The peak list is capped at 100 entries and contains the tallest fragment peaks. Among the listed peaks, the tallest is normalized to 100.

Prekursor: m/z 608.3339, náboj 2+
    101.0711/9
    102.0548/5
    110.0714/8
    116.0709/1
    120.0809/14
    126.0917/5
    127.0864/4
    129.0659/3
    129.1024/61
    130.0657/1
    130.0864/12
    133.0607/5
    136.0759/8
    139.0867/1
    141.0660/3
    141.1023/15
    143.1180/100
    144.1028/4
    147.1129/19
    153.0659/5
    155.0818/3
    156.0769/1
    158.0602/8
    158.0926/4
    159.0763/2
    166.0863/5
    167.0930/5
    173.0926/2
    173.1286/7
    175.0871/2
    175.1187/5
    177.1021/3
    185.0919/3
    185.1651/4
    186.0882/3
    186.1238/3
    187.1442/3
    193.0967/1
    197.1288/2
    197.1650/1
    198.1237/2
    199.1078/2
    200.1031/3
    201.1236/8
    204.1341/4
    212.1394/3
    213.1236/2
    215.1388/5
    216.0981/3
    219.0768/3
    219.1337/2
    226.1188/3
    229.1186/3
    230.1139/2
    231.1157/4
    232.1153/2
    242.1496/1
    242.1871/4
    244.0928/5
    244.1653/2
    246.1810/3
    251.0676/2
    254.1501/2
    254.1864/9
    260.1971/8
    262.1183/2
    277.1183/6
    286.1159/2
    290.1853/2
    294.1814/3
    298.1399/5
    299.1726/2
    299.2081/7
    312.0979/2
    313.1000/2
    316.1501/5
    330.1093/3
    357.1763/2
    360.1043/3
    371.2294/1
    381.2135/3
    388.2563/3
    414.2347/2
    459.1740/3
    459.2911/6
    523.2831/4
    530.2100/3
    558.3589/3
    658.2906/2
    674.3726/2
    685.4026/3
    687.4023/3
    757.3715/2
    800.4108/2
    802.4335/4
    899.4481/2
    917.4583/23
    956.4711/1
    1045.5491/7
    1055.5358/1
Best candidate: (+57.02)-LKDDEVAQLK 0.90
Formula: C52H90N14O19 | Monoisotopic mass: 1214.6507 Da | Intensity explained: 52% | Backbone bonds with an ion: 9 of 9 | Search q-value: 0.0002 | Species: Homo sapiens | Observed mass: 1214.653 Da
Annotation: immonium Q 101.07, immonium E 102.05, y1-18 129.10, y1-17 130.09, a1 143.12, y1 147.11, y2-18 242.19, y2 260.20, int VAQ 299.17, b2 299.21, int DDE 360.10, y3-17 371.23, y3 388.26, b3 414.23, int DDEV 459.17, y4 459.29, y9(2+) 523.28, y5 558.36, y6 687.40, b6 757.37, y7 802.43, y8-18 899.45, y8 917.46, b8 956.47, y9 1045.55

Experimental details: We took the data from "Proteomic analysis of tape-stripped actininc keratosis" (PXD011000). The origin of the sample is Homo sapiens. Sample details: material: skin stratum corneum (tape strip); clinical group: actinic keratosis lesion. The digesting enzyme was trypsin. How were the spectra acquired? On Q Exactive, using HCD.